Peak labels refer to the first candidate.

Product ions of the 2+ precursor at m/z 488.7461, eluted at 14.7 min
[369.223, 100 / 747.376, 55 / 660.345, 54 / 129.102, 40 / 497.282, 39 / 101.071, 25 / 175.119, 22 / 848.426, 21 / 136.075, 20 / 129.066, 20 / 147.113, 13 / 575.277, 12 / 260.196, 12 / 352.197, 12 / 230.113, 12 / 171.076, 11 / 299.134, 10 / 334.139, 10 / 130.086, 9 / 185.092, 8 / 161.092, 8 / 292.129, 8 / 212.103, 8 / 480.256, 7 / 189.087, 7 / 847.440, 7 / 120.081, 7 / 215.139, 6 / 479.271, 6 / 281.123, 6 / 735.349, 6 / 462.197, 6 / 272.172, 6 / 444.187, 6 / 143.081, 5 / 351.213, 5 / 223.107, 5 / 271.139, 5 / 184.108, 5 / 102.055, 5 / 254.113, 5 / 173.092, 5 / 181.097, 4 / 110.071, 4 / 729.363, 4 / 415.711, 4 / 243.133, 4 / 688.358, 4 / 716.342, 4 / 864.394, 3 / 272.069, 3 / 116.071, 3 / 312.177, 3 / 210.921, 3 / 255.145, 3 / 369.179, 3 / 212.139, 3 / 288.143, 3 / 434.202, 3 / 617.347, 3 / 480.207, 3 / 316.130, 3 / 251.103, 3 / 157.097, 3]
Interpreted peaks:
- 175.119: y1
- 272.172: y2
- 369.223: y3
- 497.282: y4
- 660.345: y5
- 747.376: y6
- 848.426: y7
- 129.066: b2
- 230.113: b3
- 480.207: b5
- 255.145: y2-NH3
- 351.213: y3-H2O
- 352.197: y3-NH3
- 479.271: y4-H2O
- 480.256: y4-NH3
- 729.363: y6-H2O
- 415.711: y7-H2O++
- 212.103: b3-H2O
- 299.134: b4-H2O
- 462.197: b5-H2O
- 101.071: a2
- 161.092: internal TS-CO
- 171.076: internal TS-H2O
- 173.092: internal AT
- 189.087: internal TS
- 223.107: internal SY-CO
- 251.103: internal SY
- 292.129: internal YQ
- 136.075: imm. Y
Likeliest peptide: GATSYQPPR (secure)
Mods: none | Chemical formula: C42H65N13O14 | Intensity explained: 68% | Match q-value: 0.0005 | Source protein: PDZ and LIM domain protein 5-like isoform X1 (LOC116308055, A0A6P8J2Q6) | Location: 121-129 | Neutral mass: 975.478 Da | Cleavage: one end was not made by the enzyme | Stretches of unproven order: G1-A2

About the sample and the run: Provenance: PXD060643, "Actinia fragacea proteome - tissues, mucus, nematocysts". The sample analysed here came from Actinia fragacea. Sample conditions: extract: SDT buffer protein extract, trypsin digest. For digestion, trypsin was used. The instrument was Q Exactive HF.